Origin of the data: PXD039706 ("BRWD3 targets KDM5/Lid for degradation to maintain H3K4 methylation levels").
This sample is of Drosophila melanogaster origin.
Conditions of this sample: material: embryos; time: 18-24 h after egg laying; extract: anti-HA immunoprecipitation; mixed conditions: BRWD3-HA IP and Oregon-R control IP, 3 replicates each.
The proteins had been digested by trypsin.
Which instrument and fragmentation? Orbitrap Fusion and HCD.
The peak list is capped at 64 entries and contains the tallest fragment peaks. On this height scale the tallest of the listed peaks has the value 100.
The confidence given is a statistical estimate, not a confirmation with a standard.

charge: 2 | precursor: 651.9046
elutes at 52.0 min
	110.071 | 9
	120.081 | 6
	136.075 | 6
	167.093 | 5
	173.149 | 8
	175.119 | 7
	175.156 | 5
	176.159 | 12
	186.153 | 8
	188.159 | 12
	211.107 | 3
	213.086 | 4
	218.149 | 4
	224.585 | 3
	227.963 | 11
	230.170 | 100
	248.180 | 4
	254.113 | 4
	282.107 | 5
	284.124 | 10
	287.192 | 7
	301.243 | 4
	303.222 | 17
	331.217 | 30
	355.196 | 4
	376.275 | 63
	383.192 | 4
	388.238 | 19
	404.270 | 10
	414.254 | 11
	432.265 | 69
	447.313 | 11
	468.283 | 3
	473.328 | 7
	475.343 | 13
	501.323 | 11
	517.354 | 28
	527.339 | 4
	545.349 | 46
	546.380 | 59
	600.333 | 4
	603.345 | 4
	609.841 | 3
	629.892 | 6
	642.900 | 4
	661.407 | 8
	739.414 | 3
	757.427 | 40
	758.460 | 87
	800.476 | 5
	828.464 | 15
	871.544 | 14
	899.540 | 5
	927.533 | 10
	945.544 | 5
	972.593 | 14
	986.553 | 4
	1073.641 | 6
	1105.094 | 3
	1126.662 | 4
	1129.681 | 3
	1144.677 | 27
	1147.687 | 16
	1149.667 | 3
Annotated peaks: whole tag at 230.170, y5 at 758.460, b2 at 432.265, y1 at 376.275, y3 at 546.380, b3 at 545.349, b5 at 757.427, b1 at 331.217, a3 at 517.354, a1 at 303.222, b6 at 828.464, y6 at 871.544, y7 at 972.593, y2 at 475.343, b2-H2O at 414.254, b7 at 927.533, internal PDA at 284.124, a2 at 404.270, y4 at 661.407, a6 at 800.476, a7 at 899.540, internal PD at 213.086, internal PDAV at 383.192, precursor-H2O²⁺ at 642.900, b3-H2O at 527.339, b5-H2O at 739.414
Ranking:
#1 (tmt)-TTLPDAVK(tmt) (confidence 99%)
Precursor mass error: -1.1 ppm
Explained intensity: 72%
Backbone bonds with an ion: 7 of 7
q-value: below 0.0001
From protein: Myosin 10A, isoform D (Myo10A, Q0KHU0)
Organism: Drosophila melanogaster
Observed mass: 1301.795 Da
Order not shown by the fragments: none